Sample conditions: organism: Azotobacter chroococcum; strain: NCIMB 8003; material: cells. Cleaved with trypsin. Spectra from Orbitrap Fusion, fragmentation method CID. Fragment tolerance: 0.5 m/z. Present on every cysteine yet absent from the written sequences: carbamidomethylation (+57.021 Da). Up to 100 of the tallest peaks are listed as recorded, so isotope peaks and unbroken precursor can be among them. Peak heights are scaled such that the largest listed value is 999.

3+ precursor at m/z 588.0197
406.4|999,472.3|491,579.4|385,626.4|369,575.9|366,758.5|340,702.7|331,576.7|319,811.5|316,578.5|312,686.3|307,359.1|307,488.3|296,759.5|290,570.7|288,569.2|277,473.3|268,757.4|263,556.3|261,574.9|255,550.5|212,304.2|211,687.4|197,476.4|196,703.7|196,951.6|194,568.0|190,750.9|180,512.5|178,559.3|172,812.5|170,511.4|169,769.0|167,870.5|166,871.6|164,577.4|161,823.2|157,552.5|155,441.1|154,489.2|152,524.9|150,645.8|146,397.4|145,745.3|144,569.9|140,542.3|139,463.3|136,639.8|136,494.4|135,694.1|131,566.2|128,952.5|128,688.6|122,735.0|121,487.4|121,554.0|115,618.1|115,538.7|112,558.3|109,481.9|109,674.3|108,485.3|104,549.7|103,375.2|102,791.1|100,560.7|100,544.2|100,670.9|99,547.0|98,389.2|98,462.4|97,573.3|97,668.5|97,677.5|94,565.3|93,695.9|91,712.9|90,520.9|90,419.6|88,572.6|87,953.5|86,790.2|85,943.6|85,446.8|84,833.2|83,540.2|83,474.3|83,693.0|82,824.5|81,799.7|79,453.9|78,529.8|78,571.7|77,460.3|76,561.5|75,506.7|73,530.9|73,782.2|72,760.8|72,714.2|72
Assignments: 359.1 y(3) +LAR; 472.3 y(4) +I; 811.5 y(7) +PEL; 406.4 y(7)++; 463.3 y(8)++ +N; 782.2 y(15)++; 511.4 b(5); 951.6 b(10); 476.4 b(10)++; 524.9 b(11)++ +P; 645.8 b(13)++ +EL; 702.7 b(14)++ +I; 626.4 b(6) or y(12)++; 812.5 y(7) iso1; 952.5 b(10) iso1
Top hit: KAIVVDPGGNPELILAR (99%)
Mods: none
Mass error: +12.7 ppm
Bond coverage: 7 of 16
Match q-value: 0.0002
Order not shown by the fragments: K1-A2, I3-V5, D6-G9, E12-L13, L15-R17